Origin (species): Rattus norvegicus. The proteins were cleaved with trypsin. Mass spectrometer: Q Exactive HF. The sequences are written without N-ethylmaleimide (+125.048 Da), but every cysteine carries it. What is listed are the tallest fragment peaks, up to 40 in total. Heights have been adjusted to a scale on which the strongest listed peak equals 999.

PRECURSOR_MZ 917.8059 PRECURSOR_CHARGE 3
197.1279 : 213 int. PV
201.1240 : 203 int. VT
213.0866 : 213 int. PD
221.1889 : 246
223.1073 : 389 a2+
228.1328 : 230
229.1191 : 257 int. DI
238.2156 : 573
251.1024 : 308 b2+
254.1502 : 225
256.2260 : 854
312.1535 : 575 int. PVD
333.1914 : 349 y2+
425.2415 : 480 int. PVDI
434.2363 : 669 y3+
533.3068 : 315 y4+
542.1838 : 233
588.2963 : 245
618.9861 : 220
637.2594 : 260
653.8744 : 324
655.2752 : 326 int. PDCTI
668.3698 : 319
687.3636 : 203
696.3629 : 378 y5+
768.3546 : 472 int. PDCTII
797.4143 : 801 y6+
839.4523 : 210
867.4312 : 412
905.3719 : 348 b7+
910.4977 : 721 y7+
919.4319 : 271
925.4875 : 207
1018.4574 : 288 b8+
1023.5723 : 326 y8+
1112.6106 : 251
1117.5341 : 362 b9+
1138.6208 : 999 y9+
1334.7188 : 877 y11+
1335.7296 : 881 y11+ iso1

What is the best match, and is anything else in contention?
1. YSPDCTIIVVSNPVDILTYVTWK (99%)